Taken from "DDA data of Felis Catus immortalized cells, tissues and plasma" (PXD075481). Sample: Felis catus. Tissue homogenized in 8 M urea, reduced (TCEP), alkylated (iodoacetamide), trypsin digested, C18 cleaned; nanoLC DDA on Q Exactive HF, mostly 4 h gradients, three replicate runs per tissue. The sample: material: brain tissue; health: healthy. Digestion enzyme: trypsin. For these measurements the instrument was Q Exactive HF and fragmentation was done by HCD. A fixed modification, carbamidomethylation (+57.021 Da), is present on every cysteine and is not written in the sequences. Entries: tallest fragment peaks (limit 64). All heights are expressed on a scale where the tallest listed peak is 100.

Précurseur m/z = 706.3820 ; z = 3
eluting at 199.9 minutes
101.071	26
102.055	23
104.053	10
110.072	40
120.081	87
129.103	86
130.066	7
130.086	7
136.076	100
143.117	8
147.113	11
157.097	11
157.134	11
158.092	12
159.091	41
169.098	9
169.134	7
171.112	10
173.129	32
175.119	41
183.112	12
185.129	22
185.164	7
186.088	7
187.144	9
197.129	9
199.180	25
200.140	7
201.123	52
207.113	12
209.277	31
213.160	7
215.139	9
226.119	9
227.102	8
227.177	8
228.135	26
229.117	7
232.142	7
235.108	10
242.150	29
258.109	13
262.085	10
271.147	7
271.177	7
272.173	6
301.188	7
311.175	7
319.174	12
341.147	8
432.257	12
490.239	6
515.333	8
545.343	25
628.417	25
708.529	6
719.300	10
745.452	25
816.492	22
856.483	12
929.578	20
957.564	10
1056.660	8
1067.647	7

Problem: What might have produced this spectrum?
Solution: CTVQTEIQEVIASILLSGR
Posterior probability: 0.99
Could also be: none

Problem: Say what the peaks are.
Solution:
immonium Q	101.071
immonium E	102.055
y1-NH3	158.092
y1	175.119
y2	232.142
b2	262.085
y3	319.174
y4	432.257
y5	545.343
b6	719.300
y7	745.452
y8	816.492
y9	929.578

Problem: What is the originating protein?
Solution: non-specific protein-tyrosine kinase (PTK2B, A0ABI7YF56), residues 61 to 79.